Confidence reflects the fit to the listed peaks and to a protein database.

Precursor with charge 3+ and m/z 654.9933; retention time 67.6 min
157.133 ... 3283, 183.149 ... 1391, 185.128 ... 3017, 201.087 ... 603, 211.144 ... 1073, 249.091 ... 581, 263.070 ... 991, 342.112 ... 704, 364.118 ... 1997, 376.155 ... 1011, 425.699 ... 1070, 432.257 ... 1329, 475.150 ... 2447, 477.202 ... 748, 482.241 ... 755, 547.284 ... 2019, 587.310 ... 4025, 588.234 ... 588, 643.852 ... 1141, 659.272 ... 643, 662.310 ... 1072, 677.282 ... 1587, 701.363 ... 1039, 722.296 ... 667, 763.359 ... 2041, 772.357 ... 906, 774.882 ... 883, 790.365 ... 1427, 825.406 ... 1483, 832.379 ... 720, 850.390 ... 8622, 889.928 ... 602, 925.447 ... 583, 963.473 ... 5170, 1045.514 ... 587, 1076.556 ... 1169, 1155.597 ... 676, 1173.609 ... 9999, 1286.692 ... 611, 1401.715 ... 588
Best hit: LAETM[Oxidation]DLPIISTDDREK (0.99)
Mods: oxidation on M5
Elemental formula: C82H139N21O32S
Error: -1.8 ppm
Matched intensity: 93%
Cleavages seen: 14 of 16
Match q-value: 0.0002
Neutral mass: 1961.958 Da
Annotation:
157.133 ... 3283 "a2", 183.149 ... 1391 "int(LP-CO)", 185.128 ... 3017 "b2", 201.087 ... 603 "int(AE)", 211.144 ... 1073 "int(LP)", 249.091 ... 581 "int(TM[Oxidation])", 263.070 ... 991 "int(M[Oxidation]D)", 342.112 ... 704 "n/a", 364.118 ... 1997 "int(TM[Oxidation]D)", 376.155 ... 1011 "int(M[Oxidation]DL)", 425.699 ... 1070 "y7^2", 432.257 ... 1329 "y3", 475.150 ... 2447 "n/a", 477.202 ... 748 "int(TM[Oxidation]DL)", 482.241 ... 755 "y8^2", 547.284 ... 2019 "y4", 587.310 ... 4025 "y10^2", 588.234 ... 588 "n/a", 643.852 ... 1141 "y11^2", 659.272 ... 643 "b6-H2O", 662.310 ... 1072 "y5", 677.282 ... 1587 "b6", 701.363 ... 1039 "y12^2", 722.296 ... 667 "n/a", 763.359 ... 2041 "y6", 772.357 ... 906 "b7-H2O", 774.882 ... 883 "y13^2", 790.365 ... 1427 "b7", 825.406 ... 1483 "y14^2", 832.379 ... 720 "y7-H2O", 850.390 ... 8622 "y7", 889.928 ... 602 "y15^2", 925.447 ... 583 "y16^2", 963.473 ... 5170 "y8", 1045.514 ... 587 "n/a", 1076.556 ... 1169 "y9", 1155.597 ... 676 "y10-H2O", 1173.609 ... 9999 "y10", 1286.692 ... 611 "y11", 1401.715 ... 588 "y12"

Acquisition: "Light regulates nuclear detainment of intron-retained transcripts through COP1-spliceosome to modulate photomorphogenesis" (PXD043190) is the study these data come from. The specimen is from Arabidopsis thaliana. Conditions of this sample: genotype: DCS3 overexpression (HA tag); treatment: immunoprecipitation bait DCS3 (HA tag). The protease used was trypsin. For these measurements the instrument was Orbitrap Fusion and fragmentation was done by HCD.